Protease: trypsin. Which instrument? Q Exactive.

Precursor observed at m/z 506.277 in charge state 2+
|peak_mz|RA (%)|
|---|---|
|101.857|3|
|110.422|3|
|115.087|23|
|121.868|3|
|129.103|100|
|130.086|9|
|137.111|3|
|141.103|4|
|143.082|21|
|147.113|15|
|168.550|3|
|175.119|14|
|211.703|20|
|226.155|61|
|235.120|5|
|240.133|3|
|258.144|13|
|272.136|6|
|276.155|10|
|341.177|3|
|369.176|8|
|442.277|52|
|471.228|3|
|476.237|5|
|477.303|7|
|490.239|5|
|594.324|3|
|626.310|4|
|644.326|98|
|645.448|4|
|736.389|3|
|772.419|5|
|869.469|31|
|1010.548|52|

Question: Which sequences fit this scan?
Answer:
  AAPKPAAEEK | 0.99

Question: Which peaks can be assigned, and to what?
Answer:
129.103,y1-H2O
644.326,y6
226.155,internal-PK
869.469,y8
115.087,a2
143.082,b2
147.113,y1
258.144,y2-H2O
276.155,y2
130.086,y1-NH3
369.176,internal-PAAE
476.237,y4
772.419,y7
626.310,y6-H2O
594.324,internal-PKPAAE
240.133,b3
736.389,b8

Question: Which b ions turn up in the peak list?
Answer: b2, b3 and b8.

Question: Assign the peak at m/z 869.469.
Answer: m/z 869.469 is labelled y8, which refers to the last 8 residues (PKPAAEEK), charge 1+.